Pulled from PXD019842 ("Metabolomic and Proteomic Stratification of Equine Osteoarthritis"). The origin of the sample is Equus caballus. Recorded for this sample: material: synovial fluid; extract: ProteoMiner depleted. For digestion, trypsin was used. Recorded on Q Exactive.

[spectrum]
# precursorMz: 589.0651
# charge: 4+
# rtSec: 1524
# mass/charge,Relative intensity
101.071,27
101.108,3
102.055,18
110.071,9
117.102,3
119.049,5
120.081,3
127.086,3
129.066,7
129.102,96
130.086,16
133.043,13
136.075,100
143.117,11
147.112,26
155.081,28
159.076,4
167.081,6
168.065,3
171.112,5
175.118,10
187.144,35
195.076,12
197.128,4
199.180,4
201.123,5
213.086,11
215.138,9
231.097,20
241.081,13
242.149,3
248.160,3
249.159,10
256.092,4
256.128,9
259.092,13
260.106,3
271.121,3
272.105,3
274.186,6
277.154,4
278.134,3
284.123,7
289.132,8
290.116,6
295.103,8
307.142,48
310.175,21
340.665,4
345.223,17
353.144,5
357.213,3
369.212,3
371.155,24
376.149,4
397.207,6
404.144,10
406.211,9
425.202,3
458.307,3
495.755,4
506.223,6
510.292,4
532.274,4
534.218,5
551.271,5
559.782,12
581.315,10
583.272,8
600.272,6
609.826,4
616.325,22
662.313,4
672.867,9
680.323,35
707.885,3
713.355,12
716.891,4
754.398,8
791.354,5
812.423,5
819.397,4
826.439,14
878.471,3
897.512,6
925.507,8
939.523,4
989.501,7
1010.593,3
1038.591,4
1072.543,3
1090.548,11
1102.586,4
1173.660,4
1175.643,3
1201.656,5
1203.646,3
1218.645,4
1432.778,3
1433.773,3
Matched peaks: 147.112 y1; 310.175 y2; 425.202 y3; 583.272 y5; 680.323 y6; 340.665 y6++; 215.138 b2; 897.512 b8; 581.315 b10++; 1432.778 b13; 716.891 b13++; 129.102 y1-H2O; 130.086 y1-NH3; 662.313 y6-H2O; 791.354 y7-NH3; 197.128 b2-H2O; 707.885 b13-H2O++; 187.144 a2; 256.128 internal PGT; 371.155 internal PGTD; 534.218 internal PGTDY; 101.071 Q immonium; 101.108 K immonium; 136.075 Y immonium; 1433.773 b13 M+1
Candidates: {"TIKPDVRSYTITGLQPGTDYK": 0.90}
Modifications: none
Mass error: -0.5 ppm
Share of listed intensity explained: 45%
Backbone bonds with an ion: 9 of 20
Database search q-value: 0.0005
Organism: Equus caballus
Precursor neutral mass: 2352.231 Da